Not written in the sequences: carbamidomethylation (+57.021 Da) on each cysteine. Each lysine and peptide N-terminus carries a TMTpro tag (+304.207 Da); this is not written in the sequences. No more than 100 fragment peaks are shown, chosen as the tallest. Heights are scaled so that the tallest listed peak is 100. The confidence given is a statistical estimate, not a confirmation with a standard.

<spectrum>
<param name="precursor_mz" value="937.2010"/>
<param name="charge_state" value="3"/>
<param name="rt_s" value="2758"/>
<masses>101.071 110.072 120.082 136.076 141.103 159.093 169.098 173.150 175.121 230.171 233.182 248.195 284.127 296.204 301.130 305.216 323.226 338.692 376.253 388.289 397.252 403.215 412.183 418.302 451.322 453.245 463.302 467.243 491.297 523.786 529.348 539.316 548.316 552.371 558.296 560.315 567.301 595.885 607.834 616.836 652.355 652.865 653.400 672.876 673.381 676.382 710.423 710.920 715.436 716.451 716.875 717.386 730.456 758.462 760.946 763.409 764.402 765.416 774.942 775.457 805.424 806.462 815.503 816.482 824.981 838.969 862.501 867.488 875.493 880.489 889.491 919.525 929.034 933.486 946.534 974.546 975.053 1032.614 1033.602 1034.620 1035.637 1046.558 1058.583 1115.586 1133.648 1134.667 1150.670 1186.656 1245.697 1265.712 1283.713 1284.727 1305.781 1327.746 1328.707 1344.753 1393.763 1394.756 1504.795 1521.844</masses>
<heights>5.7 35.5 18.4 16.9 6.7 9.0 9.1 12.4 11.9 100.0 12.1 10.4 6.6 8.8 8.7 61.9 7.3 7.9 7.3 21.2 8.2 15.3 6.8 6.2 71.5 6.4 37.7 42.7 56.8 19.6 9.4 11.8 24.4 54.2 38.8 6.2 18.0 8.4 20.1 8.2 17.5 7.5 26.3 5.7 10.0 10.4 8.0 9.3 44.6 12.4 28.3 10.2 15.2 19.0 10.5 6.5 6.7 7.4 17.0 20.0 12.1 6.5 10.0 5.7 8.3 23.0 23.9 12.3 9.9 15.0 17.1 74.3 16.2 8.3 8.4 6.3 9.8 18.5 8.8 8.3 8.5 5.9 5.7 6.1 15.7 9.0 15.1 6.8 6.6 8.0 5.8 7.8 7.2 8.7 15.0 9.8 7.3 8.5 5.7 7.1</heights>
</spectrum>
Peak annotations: y1 +K = 451.32; y2 +T = 552.37; y3 +Y = 715.44; y4 +F = 862.50; y5 +G = 919.53; y6 +I = 1032.61; y7 +T = 1133.65; y10 +NEQ = 1504.80; b1 +W = 491.30; b2 +G = 548.32; b4 +PL = 758.46; b5^2+ +K = 595.89; b6 +D = 1305.78; b6^2+ = 653.40; b7^2+ +N = 710.42; b8^2+ +E = 774.94; b9^2+ +Q = 838.97; b10^2+ +T = 889.49; b12^2+ +IG = 974.55; b10-H2O^2+ = 880.49; a1 = 463.30; a4 = 730.46; imm Q = 101.07; imm F = 120.08; imm Y = 136.08; imm W = 159.09; tag ion = 305.22; b7^2+ 13C = 710.92; b12^2+ 13C = 975.05
Matches: {"WGPLKDNEQTIGFYTK": "firm, 99%"}
PTMs: only the fixed ones | Calculated monoisotopic mass: 2808.5632 Da | Precursor error: +6.4 ppm | Intensity explained: 45% | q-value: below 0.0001 | Protein match: Mitogen-activated protein kinase kinase kinase 5 (Map3k5, O35099) | Position in protein: 777-792 | Precursor neutral mass: 2808.581 Da | Order not shown by the fragments: P3-L4

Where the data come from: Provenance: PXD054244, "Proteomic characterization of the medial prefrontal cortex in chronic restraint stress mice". organism=Mus musculus. Conditions of this sample: material: medial prefrontal cortex. Digestion was done with trypsin. Instrument used: Orbitrap Fusion Lumos.